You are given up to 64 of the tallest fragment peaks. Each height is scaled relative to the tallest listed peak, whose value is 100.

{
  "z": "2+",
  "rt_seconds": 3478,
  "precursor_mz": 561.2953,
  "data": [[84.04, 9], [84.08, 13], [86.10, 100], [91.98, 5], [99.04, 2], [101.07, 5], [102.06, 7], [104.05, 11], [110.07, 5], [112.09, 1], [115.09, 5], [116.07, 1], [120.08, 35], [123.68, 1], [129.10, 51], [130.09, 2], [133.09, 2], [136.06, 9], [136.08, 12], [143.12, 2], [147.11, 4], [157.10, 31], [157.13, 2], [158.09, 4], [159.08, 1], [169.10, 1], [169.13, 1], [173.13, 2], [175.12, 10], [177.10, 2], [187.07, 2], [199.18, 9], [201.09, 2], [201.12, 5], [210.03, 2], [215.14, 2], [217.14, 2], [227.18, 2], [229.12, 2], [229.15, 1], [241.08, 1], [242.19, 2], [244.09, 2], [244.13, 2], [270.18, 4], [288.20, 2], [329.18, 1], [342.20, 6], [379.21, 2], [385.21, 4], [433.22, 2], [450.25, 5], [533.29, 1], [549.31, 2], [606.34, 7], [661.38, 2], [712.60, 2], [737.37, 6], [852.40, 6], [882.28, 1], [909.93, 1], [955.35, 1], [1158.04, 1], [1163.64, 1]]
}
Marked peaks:
86.10 → immonium L/I
129.10 → a1
120.08 → immonium F
157.10 → b1
104.05 → immonium M
175.12 → y1
606.34 → y6
852.40 → y8
737.37 → y7
201.12 → int ID-CO
450.25 → y4
385.21 → b3
270.18 → b2
158.09 → y1-NH3
379.21 → y3
229.12 → int ID
549.31 → y5
433.22 → y4-NH3
242.19 → a2
112.09 → immonium R-NH3
Shortlist:
1. [Carbamyl]-LIDMGVAGFR (0.90)
Calculated monoisotopic mass: 1120.5699 Da | Mass error: +5.5 ppm | Intensity explained: 67% | Cleavages seen: 8 of 9 | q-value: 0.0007 | Neutral mass: 1120.576 Da | Order not shown by the fragments: G8-F9

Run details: The sample was digested using trypsin. MS instrument: Q Exactive | fragmentation: HCD.